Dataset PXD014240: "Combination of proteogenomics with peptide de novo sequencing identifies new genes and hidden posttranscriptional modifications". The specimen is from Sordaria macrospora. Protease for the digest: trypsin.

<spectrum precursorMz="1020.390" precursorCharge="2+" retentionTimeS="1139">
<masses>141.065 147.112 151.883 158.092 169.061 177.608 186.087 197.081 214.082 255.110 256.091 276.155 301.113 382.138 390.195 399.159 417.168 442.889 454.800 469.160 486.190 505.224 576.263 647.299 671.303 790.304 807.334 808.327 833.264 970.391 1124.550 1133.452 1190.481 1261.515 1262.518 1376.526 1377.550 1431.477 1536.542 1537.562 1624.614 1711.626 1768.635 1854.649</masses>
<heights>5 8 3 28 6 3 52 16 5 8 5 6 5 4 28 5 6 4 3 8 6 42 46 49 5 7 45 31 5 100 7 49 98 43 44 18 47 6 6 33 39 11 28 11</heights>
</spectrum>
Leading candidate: NASGSSC(cam)DAGYYC(cam)AADNEK - 99%
PTMs: carbamidomethylation on C7 and carbamidomethylation on C13
Formula: C80H118N24O35S2
Share of listed intensity explained: 72%
Protein match: Prp 4 CRoW domain-containing protein (SMACR_01663, A0A8S9A4M7)
Protein positions: 98-116
Taxon: Sordaria macrospora
Precursor neutral mass: 2038.765 Da
Order taken from the database: N1-A2, S3-S5, S6-C7
Explained peaks: y1 = 147.112 | y2 = 276.155 | y3 = 390.195 | y4 = 505.224 | y5 = 576.263 | y6 = 647.299 | y7 = 807.334 | y8 = 970.391 | y9 = 1133.452 | y10 = 1190.481 | y11 = 1261.515 | y12 = 1376.526 | b2 = 186.087 | b5 = 417.168 | y7-NH3 = 790.304 | b2-NH3 = 169.061 | b3-H2O = 255.110 | b3-NH3 = 256.091 | b5-H2O = 399.159 | b6-H2O = 486.190 | b9-NH3 = 833.264 | a2 = 158.092 | internal ADN = 301.113 | y11 isotope = 1262.518